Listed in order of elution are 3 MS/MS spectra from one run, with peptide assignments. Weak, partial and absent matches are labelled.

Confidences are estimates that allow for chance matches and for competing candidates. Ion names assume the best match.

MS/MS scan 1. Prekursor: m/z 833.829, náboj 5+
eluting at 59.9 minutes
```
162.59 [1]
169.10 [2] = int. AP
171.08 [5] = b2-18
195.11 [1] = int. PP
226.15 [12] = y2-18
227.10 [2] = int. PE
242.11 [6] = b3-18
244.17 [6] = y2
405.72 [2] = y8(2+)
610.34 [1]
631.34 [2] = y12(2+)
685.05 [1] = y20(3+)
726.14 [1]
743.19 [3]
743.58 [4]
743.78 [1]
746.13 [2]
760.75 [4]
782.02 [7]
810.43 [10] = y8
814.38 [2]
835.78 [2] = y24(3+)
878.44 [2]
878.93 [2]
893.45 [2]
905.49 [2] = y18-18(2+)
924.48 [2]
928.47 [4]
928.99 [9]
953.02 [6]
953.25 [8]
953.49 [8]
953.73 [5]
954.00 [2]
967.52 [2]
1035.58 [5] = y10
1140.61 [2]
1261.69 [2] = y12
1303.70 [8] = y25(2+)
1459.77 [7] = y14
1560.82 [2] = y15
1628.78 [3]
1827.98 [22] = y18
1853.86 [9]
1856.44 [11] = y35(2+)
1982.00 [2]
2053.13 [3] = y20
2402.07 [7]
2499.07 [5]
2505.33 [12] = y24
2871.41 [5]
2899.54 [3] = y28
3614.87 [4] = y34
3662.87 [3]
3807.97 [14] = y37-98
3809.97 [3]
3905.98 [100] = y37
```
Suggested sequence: STAPPPPS(ph)PEPKPPVTPEPEPKPAVTPTPEPKPAATPEPK
Estimated confidence: moderate
Alternative assignments: S(ph)TAPPPPSPEPKPPVTPEPEPKPAVTPTPEPKPAATPEPK (very weak); ST(ph)APPPPSPEPKPPVTPEPEPKPAVTPTPEPKPAATPEPK (very weak)

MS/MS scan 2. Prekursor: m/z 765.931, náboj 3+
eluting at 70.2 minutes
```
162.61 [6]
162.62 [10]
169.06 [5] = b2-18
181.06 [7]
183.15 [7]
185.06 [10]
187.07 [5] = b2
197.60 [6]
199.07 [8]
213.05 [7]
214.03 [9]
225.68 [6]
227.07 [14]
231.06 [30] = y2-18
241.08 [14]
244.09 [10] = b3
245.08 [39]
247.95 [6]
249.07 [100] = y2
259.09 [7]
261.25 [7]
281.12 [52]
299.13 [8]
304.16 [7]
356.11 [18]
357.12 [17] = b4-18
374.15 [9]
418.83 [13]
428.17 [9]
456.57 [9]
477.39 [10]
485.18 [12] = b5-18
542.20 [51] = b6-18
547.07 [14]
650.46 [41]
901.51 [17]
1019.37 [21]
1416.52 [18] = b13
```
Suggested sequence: EGGMQGIS(ph)MKDSDEEDEEDD
Estimated confidence: very weak
Alternative assignments: EGGMQGISMKDS(ph)DEEDEEDD (very weak)

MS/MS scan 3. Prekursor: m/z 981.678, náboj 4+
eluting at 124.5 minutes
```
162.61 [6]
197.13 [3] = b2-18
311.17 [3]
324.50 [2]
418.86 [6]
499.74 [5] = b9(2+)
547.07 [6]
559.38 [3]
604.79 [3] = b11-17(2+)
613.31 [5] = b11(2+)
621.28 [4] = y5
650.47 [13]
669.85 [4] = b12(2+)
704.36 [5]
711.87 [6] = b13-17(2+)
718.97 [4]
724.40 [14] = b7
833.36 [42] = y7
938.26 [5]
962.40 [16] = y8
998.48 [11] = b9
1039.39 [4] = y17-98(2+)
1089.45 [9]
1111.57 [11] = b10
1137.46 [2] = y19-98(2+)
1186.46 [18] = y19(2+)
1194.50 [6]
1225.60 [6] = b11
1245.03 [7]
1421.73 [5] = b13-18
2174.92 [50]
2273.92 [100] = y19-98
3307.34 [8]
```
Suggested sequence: TLTHSAIC(cam)NLNITLPVYS(ph)KESDS(ph)EQEPDEETSR
Estimated confidence: very weak
Alternative assignments: TLTHSAIC(cam)NLNITLPVYS(ph)KES(ph)DSEQEPDEETSR (very weak); TLTHSAIC(cam)NLNITLPVYSKES(ph)DS(ph)EQEPDEETSR (very weak); TLTHSAIC(cam)NLNITLPVY(ph)SKESDS(ph)EQEPDEETSR (very weak)

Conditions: The sample originates from Carassius carassius. The study asks how protein phosphorylation in the brain and liver of the anoxia-tolerant crucian carp changes during anoxia and reoxygenation. Fish were kept 5 days in normoxia, 5 days in anoxia, or 5 days in anoxia followed by 1 day of reoxygenation, and phosphopeptides were quantified label-free. This deposit holds only brain runs. Proteins were proteolysed with trypsin. Spectra were acquired on Q Exactive.